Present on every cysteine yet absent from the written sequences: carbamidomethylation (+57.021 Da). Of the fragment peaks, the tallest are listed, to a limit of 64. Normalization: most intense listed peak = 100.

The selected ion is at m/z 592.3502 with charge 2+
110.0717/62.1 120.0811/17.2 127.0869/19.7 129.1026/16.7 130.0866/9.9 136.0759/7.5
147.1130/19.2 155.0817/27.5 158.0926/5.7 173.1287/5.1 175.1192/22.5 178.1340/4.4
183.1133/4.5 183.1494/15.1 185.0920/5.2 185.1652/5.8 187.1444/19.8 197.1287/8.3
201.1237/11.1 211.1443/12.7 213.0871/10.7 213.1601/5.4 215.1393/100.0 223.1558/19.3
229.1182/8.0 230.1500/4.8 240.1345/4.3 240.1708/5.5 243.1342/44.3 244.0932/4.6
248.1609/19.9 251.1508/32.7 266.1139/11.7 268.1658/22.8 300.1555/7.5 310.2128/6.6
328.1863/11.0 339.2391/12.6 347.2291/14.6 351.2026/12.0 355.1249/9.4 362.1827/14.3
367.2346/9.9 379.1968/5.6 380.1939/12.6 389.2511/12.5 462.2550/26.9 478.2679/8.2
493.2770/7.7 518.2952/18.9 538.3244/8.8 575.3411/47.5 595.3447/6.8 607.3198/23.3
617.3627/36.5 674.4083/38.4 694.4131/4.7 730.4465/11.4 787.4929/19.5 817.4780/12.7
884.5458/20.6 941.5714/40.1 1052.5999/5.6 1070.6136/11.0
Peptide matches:
1) IEGPLVLDVTK (prob. 0.99)
Mass error: -0.1 ppm | Share of listed intensity explained: 58% | Cleavages seen: 10 of 10 | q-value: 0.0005 | Protein: Serine/arginine repetitive matrix protein 2 (LOC118270277, A0A9R0EKP6) | Position in protein: 344-354 | Observed mass: 1182.686 Da
Fragment ions: [(147.1130, "y1"), (248.1609, "y2"), (347.2291, "y3"), (462.2550, "y4"), (575.3411, "y5"), (674.4083, "y6"), (787.4929, "y7"), (884.5458, "y8"), (941.5714, "y9"), (1070.6136, "y10"), (243.1342, "b2"), (300.1555, "b3"), (129.1026, "y1-H2O"), (130.0866, "y1-NH3"), (230.1500, "y2-H2O"), (1052.5999, "y10-H2O"), (379.1968, "b4-H2O"), (215.1393, "a2"), (127.0869, "int. GP-CO"), (155.0817, "int. GP"), (173.1287, "int. VT-CO"), (183.1133, "int. VT-H2O"), (183.1494, "int. PL-CO"), (185.1652, "int. LV-CO"), (201.1237, "int. VT"), (211.1443, "int. PL"), (213.1601, "int. LV"), (229.1182, "int. LD"), (268.1658, "int. GPL"), (310.2128, "int. PLV"), (328.1863, "int. VLD"), (367.2346, "int. GPLV"), (538.3244, "int. PLVLD")]

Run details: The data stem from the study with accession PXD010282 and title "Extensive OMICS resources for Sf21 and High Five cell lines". The study covers Spodoptera frugiperda and Trichoplusia ni. Experimental condition: strain: Sf21; material: cells; extract: tryptic peptides, high pH reversed-phase prefractionated; method: MaxQuant Andromeda peak list, HCD FTMS. The enzyme used for digestion was trypsin. These are deconvoluted peaks, so an ion of higher charge, the precursor included, can appear at its 1+ m/z.